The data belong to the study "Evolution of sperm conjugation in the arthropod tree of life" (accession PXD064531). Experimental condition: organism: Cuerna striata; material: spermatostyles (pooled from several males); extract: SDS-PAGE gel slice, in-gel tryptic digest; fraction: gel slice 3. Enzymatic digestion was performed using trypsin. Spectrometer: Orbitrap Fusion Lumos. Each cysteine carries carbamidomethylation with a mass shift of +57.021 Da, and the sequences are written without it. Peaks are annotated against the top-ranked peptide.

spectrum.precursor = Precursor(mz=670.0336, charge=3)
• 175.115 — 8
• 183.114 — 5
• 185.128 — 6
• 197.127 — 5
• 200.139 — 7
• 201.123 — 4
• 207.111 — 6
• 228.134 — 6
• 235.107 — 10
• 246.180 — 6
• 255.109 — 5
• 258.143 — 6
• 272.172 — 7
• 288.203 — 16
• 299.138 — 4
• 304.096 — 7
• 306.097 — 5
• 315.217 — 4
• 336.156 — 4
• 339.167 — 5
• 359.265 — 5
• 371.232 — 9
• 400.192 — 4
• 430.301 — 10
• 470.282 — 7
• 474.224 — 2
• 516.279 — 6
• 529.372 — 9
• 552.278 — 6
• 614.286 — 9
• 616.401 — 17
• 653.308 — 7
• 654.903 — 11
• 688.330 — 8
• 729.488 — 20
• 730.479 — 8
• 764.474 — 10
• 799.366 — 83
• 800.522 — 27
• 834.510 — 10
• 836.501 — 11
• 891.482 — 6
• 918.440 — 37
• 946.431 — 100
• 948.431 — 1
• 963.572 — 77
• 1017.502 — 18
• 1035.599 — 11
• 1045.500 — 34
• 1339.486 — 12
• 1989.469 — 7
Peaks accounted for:
246.180: y2 +VK
359.265: y3 +I
430.301: y4 +A
529.372: y5 +V
616.401: y6 +S
729.488: y7 +L
800.522: y8 +A
963.572: y9 +Y
614.286: b5
336.156: b6^2 +G
799.366: b7 +Q
400.192: b7^2
946.431: b8 +F
1045.500: b9 +V
255.109: b2-17
299.138: b5-17^2
653.308: b6-18
688.330: b12-17^2
918.440: a8
1017.502: a9
183.114: int LS-18
185.128: int AL
201.123: int LS
207.111: int YA-28
235.107: int YA
258.143: int SVA
Peptide matches:
* DRVNEGQFVYALSVAIVK | 99%
Calculated mass: 2007.0789 Da; Precursor neutral mass: 2007.079 Da; Order not shown by the fragments: D1-E5, V17-K18